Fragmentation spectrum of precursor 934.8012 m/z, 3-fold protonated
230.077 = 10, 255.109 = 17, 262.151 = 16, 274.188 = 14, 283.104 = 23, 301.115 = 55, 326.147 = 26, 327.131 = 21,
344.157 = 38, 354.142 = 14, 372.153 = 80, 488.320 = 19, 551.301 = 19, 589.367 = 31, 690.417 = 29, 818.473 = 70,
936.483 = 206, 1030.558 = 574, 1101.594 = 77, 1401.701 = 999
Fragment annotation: no ion series assigned
Proposed peptide: no peptide assigned

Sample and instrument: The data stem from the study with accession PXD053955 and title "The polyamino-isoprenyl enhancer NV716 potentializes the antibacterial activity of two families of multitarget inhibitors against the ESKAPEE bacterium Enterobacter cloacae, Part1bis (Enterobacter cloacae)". The sample was taken from Enterobacter cloacae. Cells treated overnight with probe plus NV716 were bead-lysed, clicked to desthiobiotin-PEG3-azide and enriched on streptavidin. Proteins ran briefly into a NuPAGE gel and were trypsin digested. LC-MS/MS ran on a Q Exactive Plus with HCD, label-free quantification. Experimental condition: strain: ATCC 23355; material: cell lysate; extract: streptavidin enrichment of click-labelled proteins. The protease used was trypsin. For these measurements the instrument was Q Exactive Plus. Where isotope peaks gave a fragment's charge, it was converted to its singly charged m/z.